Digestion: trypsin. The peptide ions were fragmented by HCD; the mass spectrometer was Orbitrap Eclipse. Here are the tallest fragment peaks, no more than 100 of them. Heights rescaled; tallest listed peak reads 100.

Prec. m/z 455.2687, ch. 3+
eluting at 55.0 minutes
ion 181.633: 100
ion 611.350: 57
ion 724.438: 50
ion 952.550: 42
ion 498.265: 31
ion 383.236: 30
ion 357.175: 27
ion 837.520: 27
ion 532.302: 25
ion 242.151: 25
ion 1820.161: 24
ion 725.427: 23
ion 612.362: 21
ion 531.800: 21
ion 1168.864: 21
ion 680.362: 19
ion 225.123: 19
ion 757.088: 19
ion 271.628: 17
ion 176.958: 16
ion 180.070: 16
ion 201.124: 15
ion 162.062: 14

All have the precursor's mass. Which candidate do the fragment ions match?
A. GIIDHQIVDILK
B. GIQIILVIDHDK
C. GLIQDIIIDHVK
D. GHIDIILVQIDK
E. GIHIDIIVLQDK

GLIQDIIIDHVK, option C. Ion types: b and y; matched: 0 for A, 1 for B, 6 for C, 0 for D and 0 for E.

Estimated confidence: 99%
Annotated peaks: y5 at 611.350, y6 at 724.438, y8 at 952.550, y4 at 498.265, y3 at 383.236, internal IQD at 357.175, y7 at 837.520, y9-17(2+) at 532.302, internal IQ at 242.151, y9-18(2+) at 531.800